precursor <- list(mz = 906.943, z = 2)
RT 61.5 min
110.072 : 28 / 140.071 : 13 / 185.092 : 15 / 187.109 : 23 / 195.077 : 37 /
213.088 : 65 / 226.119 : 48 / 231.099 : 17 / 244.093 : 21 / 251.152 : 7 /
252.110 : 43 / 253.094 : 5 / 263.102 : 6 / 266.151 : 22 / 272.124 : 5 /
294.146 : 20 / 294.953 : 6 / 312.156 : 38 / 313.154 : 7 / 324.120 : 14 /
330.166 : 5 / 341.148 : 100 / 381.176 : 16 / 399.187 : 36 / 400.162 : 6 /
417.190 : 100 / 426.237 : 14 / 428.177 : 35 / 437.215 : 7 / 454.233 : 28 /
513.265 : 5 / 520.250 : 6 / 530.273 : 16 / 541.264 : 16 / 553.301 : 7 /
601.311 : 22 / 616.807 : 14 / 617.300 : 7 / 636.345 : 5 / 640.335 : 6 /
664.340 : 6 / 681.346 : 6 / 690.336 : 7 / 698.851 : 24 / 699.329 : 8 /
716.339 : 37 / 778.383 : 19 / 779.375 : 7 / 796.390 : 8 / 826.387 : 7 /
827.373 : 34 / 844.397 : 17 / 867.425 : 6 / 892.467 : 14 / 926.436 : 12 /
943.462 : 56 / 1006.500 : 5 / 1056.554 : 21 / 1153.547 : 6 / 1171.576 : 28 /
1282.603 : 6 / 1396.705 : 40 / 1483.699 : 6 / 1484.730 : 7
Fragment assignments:
- 530.273: y4
- 601.311: y5
- 716.339: y6
- 844.397: y7
- 943.462: y8
- 1056.554: y9
- 1171.576: y10
- 698.851: y12^2
- 231.099: b2
- 330.166: b3
- 1396.705: b13
- 263.102: y2-NH3
- 400.162: y3-NH3
- 826.387: y7-H2O
- 827.373: y7-NH3
- 926.436: y8-NH3
- 1282.603: y11-NH3
- 690.336: y12-NH3^2
- 213.088: b2-H2O
- 312.156: b3-H2O
- 399.187: b4-H2O
- 185.092: int(SP)
- 187.109: int(VS)
- 226.119: int(PQ)
- 244.093: int(QD)
- 251.152: int(IH)
- 252.110: int(HN)
- 313.154: int(SPQ)
- 341.148: int(PQD)
- 428.177: int(SPQD)
- 437.215: int(DAIH)
- 454.233: int(PQDI)
- 553.301: int(PQDIV)
- 110.072: immonium H
Ranking: {"ETVSPQDIVQDAIHNF": "confident, 99%"}
Mods: none
Calculated mass: 1811.8690 Da
Explained intensity: 68%
Protein: Transmembrane protein 184A (TMEM184A, Q6ZMB5)
Position in protein: 352-367
Species: Homo sapiens
Measured neutral mass: 1811.871 Da
Residues whose order the peaks leave open: E1-T2, P5-Q6, H14-F16

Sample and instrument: This sample is of Homo sapiens origin. The fragmentation method was HCD.